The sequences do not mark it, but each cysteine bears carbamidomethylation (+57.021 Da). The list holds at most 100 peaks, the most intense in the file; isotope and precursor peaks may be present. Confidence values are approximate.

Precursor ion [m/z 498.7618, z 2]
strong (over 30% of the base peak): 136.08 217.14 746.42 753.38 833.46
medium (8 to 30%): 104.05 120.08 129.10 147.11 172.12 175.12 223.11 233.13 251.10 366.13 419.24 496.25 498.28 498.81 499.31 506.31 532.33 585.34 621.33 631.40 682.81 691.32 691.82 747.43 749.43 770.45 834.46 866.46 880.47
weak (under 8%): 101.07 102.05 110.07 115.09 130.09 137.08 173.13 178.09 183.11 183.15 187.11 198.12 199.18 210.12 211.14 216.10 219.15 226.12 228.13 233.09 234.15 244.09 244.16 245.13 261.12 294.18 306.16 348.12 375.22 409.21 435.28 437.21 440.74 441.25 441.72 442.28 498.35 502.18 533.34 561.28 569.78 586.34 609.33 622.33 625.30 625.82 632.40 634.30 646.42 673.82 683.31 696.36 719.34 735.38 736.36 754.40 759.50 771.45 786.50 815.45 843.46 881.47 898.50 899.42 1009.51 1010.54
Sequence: YSDVLLMR
Confidence: 99%
Modified residues: none
Elemental formula: C44H73N11O13S
Precursor mass error: -2.0 ppm
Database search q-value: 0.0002
Precursor neutral mass: 995.509 Da
Fragment annotation: imm. M = 104.05, imm. Y = 136.08, imm. Y 13C = 137.08, y1 = 175.12, a2 = 223.11, b2-H2O = 233.09, b2 = 251.10, y2 = 306.16, b3-H2O = 348.12, b3 = 366.13, y3 = 419.24, y4 = 532.33, y5 = 631.40, y5 13C = 632.40, y6 = 746.42, y6 13C = 747.43, y7-H2O = 815.45, y7 = 833.46, y7 13C = 834.46
Further peaks fit a co-eluting peptide: INEEEMKDAFLR [z=3] - b2 = 228.13, y4 = 506.31, y5 = 621.33, y6 = 749.43, y7 = 880.47, y8 = 1009.51

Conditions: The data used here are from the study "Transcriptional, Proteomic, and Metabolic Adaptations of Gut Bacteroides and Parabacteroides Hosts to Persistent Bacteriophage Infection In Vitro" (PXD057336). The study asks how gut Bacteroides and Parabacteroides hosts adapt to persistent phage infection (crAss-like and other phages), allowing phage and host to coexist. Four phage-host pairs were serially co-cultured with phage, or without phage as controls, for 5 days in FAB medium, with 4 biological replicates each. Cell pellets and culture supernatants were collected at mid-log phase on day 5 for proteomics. Enzyme used for proteolysis: trypsin. The mass spectrometer used was Orbitrap Exploris 480, with HCD as the fragmentation method.